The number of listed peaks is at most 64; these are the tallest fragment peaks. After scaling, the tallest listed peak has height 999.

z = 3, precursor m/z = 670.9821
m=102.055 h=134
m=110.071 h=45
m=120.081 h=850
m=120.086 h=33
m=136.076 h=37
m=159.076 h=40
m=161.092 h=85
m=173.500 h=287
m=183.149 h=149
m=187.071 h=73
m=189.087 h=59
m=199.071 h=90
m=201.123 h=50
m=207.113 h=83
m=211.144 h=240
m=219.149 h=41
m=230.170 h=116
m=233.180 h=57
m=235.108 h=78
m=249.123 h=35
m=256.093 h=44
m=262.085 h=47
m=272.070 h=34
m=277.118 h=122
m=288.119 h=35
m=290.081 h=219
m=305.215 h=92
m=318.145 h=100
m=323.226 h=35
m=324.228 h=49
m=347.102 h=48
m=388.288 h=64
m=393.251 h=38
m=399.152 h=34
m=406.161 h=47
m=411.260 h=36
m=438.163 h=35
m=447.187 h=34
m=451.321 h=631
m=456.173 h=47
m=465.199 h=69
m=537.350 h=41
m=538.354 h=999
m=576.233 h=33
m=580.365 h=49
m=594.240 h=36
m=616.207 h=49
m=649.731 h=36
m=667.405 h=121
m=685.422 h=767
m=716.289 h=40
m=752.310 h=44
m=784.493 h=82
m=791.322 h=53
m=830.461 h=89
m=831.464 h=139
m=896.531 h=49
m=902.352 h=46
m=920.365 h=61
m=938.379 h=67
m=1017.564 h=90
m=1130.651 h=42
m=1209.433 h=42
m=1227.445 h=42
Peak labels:
102.055,imm E
120.081,imm F
159.076,internal GT
161.092,a2
187.071,internal EG
189.087,b2
207.113,internal SF-28
235.108,internal SF
249.123,internal FE-28
262.085,internal EC[+57.0215]-28
272.070,internal EC[+57.0215]-18
277.118,internal FE
288.119,internal EGT
290.081,internal EC[+57.0215]
305.215,cleaved tag
318.145,b3-18
347.102,internal GEC[+57.0215]
406.161,internal FEE
447.187,b4-18
451.321,y1
465.199,b4
538.354,y2
576.233,b5-18
594.240,b5
667.405,y3-18
685.422,y3
752.310,b7
784.493,y4
791.322,b8-18
920.365,b9-18
938.379,b9
1209.433,b11-18
1227.445,b11
Assignment: TSFEEGTGEC[+57.0215]EVFSK[+304.2071]
Match probability: 0.99
Precursor mass error: +1.6 ppm
Matched intensity: 71%
Cleavages seen: 9 of 14
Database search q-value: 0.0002

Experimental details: Material from Mus musculus was analysed. Enzyme used for proteolysis: trypsin. How were the spectra acquired? On Orbitrap Fusion, using HCD.